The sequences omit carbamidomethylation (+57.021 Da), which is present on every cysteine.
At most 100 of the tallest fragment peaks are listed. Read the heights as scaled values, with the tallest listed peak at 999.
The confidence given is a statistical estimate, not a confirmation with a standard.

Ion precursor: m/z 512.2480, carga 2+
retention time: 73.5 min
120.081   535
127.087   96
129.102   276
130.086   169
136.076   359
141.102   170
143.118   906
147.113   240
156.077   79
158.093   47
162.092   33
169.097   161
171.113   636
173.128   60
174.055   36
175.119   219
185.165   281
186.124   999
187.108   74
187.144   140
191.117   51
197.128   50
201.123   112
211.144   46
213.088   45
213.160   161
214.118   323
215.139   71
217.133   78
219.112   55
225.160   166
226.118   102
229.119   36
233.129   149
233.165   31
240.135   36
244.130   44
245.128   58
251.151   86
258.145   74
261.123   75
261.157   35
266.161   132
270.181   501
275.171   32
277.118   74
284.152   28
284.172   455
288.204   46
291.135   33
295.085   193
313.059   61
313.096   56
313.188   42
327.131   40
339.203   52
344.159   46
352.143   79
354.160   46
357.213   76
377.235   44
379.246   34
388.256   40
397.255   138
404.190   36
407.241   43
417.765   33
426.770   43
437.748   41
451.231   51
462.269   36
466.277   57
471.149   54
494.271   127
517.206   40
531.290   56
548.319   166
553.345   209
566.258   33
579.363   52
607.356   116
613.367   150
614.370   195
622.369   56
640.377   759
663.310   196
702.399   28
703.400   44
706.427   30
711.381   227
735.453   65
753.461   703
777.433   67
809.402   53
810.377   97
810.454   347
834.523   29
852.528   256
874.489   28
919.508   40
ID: NVFPDNW[Trp->Kynurenin]K
ID confidence: 0.70
Precursor neutral mass: 1022.481 Da
Identified fragments:
120.081  Imm-F
129.102  y1-H2O
130.086  y1-NH3
147.113  y1
186.124  a2
214.118  b2
344.159  b3-NH3
451.231  y3
566.258  y4
663.310  y5
810.377  y6

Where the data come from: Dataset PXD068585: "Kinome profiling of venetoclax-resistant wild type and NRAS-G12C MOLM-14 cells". The biological source of the sample is Homo sapiens. The sample: strain: MOLM-14; material: cells; genotype: NRAS G12C; extract: multiplexed kinase inhibitor bead enrichment. The peptides come from proteins digested with trypsin. How were the spectra acquired? On Q Exactive HF, using HCD.